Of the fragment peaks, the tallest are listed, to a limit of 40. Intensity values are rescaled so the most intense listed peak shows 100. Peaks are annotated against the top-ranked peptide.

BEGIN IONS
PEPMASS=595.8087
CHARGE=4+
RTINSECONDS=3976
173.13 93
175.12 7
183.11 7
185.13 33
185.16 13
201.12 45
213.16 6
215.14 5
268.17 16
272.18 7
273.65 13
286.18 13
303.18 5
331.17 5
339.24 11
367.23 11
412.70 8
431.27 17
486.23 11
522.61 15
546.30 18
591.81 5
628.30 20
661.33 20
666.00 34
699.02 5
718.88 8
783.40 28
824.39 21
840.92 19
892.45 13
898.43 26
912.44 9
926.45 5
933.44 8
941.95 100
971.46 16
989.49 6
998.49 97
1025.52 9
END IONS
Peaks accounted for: y15++ at 941.95 | y16++ at 998.49 | internal TV-CO at 173.13 | internal TV at 201.12 | y16+++ at 666.00 | b2 at 185.13 | y12++ at 783.40 | y14++ at 898.43 | y6 at 824.39 | y15+++ at 628.30 | y5 at 661.33 | y13++ at 840.92 | y4 at 546.30 | y3 at 431.27 | y7 at 971.46 | b3-H2O at 268.17 | y12+++ at 522.61 | internal VL-CO at 185.16 | b3 at 286.18 | y4++ at 273.65 | b4-H2O at 367.23 | y7++ at 486.23 | y6++ at 412.70 | y15-NH3++ at 933.44 | y11++ at 718.88 | y1 at 175.12 | internal TV-H2O at 183.11 | internal VL at 213.16 | y16-H2O++ at 989.49 | b9-H2O at 926.45 | y2 at 303.18 | y5++ at 331.17 | internal LT at 215.14 | y17+++ at 699.02
Candidates: {"ALTVLSDDERPLVFYDDKQR": 0.99}
Modified residues: none | Chemical formula: C105H166N28O35 | Calculated mass: 2379.2070 Da | Precursor mass error: -0.6 ppm | Intensity explained: 93% | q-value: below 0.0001 | From protein: ABC transporter related protein (Pden_1258, A1B1G9) | Position in protein: 260-279 | Organism: Paracoccus denitrificans | Measured neutral mass: 2379.206 Da | Residues whose order the peaks leave open: A1-L2, R10-V13

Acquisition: Sample from Paracoccus denitrificans SD1. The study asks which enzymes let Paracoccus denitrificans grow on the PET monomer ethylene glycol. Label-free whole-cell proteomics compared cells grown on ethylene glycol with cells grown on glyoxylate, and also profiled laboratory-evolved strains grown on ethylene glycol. Sample conditions: material: cells. Protein digestion was performed with trypsin. Instrument and fragmentation method: Orbitrap Exploris 480, HCD.